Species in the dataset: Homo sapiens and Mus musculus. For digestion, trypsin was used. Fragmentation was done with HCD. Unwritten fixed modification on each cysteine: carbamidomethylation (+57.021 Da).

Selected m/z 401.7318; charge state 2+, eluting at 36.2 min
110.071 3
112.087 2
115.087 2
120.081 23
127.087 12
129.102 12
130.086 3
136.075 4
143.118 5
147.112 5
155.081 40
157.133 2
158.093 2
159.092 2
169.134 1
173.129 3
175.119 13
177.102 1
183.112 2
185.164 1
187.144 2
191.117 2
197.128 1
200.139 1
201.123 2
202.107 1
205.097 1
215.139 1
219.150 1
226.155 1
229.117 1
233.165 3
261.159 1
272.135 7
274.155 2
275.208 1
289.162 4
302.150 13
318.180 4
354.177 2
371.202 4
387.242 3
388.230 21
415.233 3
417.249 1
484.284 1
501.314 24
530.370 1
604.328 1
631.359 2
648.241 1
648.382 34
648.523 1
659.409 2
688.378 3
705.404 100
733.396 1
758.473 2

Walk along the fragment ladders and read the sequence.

Neutral mass 801.449 Da (precursor m/z 401.7318, 2+).

Series: y; read from: C-terminus; start: water plus a proton (19.018):
y1 175.119: +156.101 = R
y2 289.162: +114.043 = N
y3 388.230: +99.068 = V
y4 501.314: +113.084 = L/I
y5 648.382: +147.068 = F
y6 705.404: +57.022 = G
Intact peptide (MH+) less the final y ion: 97.05 = P

b series, N-terminal residue first, counted from a proton (1.007):
b2 155.081: +154.074 = a gap, perhaps G + P
b3 302.150: +147.069 = F
b4 415.233: +113.083 = L/I
MH+ less water exceeds the last b ion by 369.21, corresponding to an unresolved gap

The matched peptide is PGFIVNR, calculated mass 801.450 Da. The masses do not tell L from I, so that choice is not read from the ladders.

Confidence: firm, 99%
Fragment assignments:
y1	175.119
y2	289.162
y3	388.230
y4	501.314
y5	648.382
y6	705.404
b2	155.081
b3	302.150
b4	415.233
y1-NH3	158.093
y2-NH3	272.135
y3-NH3	371.202
y4-NH3	484.284
y5-NH3	631.359
y6-NH3	688.378
a2	127.087
a3	274.155
a4	387.242
int GF-CO	177.102
int GF	205.097
int FI-CO	233.165
int FI	261.159
int GFI	318.180
int GFIV	417.249
imm(R-NH3)	112.087
imm(F)	120.081